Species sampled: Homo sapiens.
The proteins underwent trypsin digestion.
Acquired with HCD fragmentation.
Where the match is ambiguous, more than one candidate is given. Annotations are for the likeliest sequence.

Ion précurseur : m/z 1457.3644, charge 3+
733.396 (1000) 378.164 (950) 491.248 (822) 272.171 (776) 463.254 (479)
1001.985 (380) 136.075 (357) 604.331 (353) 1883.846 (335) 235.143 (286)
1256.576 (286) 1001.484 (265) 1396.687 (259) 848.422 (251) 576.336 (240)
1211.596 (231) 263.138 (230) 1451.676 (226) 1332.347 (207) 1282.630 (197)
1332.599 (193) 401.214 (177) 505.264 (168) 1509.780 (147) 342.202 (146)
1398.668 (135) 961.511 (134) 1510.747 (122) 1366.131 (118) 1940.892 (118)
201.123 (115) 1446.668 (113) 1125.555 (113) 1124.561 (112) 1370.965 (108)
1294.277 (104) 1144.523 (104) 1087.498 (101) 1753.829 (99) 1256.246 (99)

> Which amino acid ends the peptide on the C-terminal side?
R, arginine.

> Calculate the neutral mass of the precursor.
The neutral mass is 4369.071 Da, from (m/z − 1.00728) × 3.

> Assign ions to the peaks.
y2 (272.171), y3 (401.214), y6 (733.396), y7 (848.422), y8 (961.511), y9 (1124.561), y10 (1211.596), y11 (1282.630), y12 (1396.687), y13 (1509.780), y18++ (1001.484), y20++ (1087.498), y21++ (1144.523), y31++ (1753.829), b2 (263.138), b3 (378.164), b4 (491.248), b5 (604.331), b10 (1256.576), a2 (235.143), a4 (463.254), a5 (576.336), precursor-NH3+++ (1451.676), LS internal (201.123), DIL internal (342.202), imm. Y (136.075), y18++ 13C (1001.985), y9 13C (1125.555)

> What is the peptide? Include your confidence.
YVDILPYDYNRVELSEINGDAGSNYINASYIDGFKEPR 0.99

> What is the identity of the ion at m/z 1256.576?
The ion observed at m/z 1256.576 is b10. It represents the first 10 residues (YVDILPYDYN), charge 1+.